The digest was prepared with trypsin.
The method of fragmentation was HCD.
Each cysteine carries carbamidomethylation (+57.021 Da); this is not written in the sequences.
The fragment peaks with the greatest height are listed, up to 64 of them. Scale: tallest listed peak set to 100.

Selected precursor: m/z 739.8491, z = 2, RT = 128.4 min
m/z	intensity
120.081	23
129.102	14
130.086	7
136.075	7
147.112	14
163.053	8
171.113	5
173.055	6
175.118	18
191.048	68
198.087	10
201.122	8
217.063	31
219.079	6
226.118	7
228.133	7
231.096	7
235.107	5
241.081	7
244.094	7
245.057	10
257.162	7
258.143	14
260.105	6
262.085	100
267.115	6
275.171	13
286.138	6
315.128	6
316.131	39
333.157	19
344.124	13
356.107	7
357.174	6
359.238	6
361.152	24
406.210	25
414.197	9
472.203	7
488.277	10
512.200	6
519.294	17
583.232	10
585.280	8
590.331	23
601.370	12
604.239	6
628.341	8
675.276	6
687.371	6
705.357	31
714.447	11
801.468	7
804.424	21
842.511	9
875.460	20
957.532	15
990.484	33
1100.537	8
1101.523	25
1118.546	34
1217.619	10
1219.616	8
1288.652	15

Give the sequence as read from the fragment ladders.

Converting the precursor at m/z 739.8491 (2+) to neutral mass gives 1477.684 Da.

With water plus a proton (19.018) as the starting point, the y ladder from the C-terminus reads:
y1 147.112: +128.094 = K
y2 275.171: +128.059 = Q
y3 406.210: +131.039 = M
y4 519.294: +113.084 = L/I
y5 590.331: +71.037 = A
y6 705.357: +115.026 = D
y7 804.424: +99.067 = V
y8 875.460: +71.036 = A
y9 990.484: +115.024 = D
y10 1118.546: +128.062 = Q
y11 1217.619: +99.073 = V
y12 1288.652: +71.033 = A
MH+ - last y ion: 190.04 = M(+15.99) with the terminal +43.01

Start at 1.007 (a proton) and follow the b series from the N-terminus:
b1 191.048: +190.041 = M(+15.99) with the terminal +43.01
b2 262.085: +71.037 = A
b3 361.152: +99.067 = V
b5 604.239: +243.087 = a gap that fits D + Q, or E + N, or G + W (order open)
b6 675.276: +71.037 = A

The matching peptide is (carb)-M(ox)AVQDAVDALMQK; 1477.691 Da is its calculated mass. The ladders do not distinguish L from I.

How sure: 0.99
Labelled peaks: y1 147.112; y2 275.171; y3 406.210; y4 519.294; y5 590.331; y6 705.357; y7 804.424; y8 875.460; y9 990.484; y10 1118.546; y11 1217.619; y12 1288.652; b1 191.048; b2 262.085; b3 361.152; b5 604.239; b6 675.276; y1-18 129.102; y1-17 130.086; y2-18 257.162; y2-17 258.143; y10-18 1100.537; y10-17 1101.523; b2-64 198.087; a1 163.053; a3 333.157; AV internal 171.113; VQ internal 228.133; QD internal 244.094; MQ internal 260.105; DAV internal 286.138; QDA internal 315.128; AVDA internal 357.174; AVQD internal 414.197